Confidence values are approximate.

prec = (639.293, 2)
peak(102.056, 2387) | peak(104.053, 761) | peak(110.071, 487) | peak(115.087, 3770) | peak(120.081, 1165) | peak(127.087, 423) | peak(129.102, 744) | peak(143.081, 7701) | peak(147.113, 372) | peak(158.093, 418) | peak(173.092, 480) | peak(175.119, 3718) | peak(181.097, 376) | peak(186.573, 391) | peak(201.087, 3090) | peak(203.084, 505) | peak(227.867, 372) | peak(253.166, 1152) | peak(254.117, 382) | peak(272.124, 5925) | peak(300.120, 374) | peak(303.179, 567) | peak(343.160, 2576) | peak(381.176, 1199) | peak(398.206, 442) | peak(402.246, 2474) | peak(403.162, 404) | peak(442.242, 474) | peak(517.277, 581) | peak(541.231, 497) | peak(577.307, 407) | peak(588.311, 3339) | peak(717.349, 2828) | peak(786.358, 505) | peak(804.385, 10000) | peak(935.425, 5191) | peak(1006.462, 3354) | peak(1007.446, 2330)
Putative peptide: AAEAMSEADVQR (firm, 99%)
Mods: none
Elemental formula: C50H84N16O21S
Intensity explained: 84%
Bond coverage: 10 of 11
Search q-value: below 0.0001
Protein: DGPF domain protein (MXAN_0680, Q1DEH5)
Position in protein: 18-29
What each peak is:
- 102.056: Imm-E
- 104.053: Imm-M
- 115.087: a2
- 143.081: b2
- 158.093: y1-NH3
- 173.092: int(AE-CO)
- 175.119: y1
- 201.087: int(AE)
- 203.084: int(AM)
- 254.117: b3-H2O
- 272.124: b3
- 303.179: y2
- 343.160: b4
- 402.246: y3
- 403.162: int(AEAM)
- 517.277: y4
- 588.311: y5
- 717.349: y6
- 804.385: y7
- 935.425: y8
- 1006.462: y9

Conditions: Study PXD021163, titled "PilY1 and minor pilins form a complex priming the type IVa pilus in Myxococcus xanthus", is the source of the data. The sample analysed here came from Myxococcus xanthus DK 1622. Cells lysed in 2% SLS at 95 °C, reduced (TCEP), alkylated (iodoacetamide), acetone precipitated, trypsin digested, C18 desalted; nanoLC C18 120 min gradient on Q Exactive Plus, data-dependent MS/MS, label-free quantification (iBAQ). Experimental condition: strain: DK1622 derivative. The protease here was trypsin.